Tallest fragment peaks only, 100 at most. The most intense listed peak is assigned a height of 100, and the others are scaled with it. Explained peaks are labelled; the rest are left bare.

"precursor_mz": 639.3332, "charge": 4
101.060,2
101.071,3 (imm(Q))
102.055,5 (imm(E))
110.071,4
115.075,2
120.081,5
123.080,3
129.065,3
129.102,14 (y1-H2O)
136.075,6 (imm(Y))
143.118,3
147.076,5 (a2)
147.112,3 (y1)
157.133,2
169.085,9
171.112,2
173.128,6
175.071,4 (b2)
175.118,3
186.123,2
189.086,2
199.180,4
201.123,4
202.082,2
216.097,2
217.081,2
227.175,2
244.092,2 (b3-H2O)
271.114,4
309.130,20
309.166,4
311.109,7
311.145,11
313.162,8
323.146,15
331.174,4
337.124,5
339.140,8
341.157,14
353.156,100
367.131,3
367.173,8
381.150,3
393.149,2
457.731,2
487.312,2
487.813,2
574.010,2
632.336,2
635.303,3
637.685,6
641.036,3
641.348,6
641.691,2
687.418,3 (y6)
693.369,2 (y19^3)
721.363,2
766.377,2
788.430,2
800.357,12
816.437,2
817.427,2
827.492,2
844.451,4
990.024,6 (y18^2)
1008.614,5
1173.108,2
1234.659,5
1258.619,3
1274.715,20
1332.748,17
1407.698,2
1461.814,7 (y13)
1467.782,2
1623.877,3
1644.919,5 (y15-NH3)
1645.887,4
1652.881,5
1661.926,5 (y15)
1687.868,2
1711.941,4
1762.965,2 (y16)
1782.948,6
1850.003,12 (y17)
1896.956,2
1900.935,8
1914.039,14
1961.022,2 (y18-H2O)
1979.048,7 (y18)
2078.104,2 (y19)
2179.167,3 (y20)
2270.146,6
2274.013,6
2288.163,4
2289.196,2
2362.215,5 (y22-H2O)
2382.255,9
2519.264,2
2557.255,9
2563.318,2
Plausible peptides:
1. SSSNTVESTSLYNKVAAQGEVVRK (prob. 0.90)
Calculated monoisotopic mass: 2553.3035 Da
Intensity explained: 18%
Backbone bonds with an ion: 10 of 23
Organism: Mus musculus
Residues the ladder does not order: S3-N4, S10-L11, Y12-Q18, G19-R23

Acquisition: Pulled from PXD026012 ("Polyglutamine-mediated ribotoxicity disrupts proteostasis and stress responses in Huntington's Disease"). The study covers Homo sapiens and Mus musculus. Experimental condition: method: HCD, Orbitrap MS/MS peak list (MaxQuant). The protease here was trypsin. Fragments with a clear isotope pattern were recalculated as singly charged ions.